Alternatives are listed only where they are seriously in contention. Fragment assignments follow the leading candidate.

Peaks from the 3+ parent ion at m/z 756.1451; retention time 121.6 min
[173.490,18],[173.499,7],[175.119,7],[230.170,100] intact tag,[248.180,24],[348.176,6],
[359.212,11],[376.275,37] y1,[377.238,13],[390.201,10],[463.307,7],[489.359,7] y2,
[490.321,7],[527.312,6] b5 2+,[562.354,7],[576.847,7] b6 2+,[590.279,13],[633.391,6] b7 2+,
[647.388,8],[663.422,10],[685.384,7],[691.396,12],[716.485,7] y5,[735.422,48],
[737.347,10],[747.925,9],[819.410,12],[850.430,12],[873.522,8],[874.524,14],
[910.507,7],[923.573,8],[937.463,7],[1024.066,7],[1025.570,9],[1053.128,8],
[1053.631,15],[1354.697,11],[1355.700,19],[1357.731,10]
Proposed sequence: [TMT6plex]-K[TMT6plex]H[Carbamidomethyl]GNTVLTALGGILK[TMT6plex]
How sure: less likely, 35%
Could also be: none of these [more likely than not, 65%]
Measured neutral mass: 2265.413 Da

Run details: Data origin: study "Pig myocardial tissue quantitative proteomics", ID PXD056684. organism=Sus scrofa domesticus. The sample: strain: Large White; material: myocardial tissue. The protease here was trypsin. Instrument used: Orbitrap Fusion. Fragmentation used: HCD.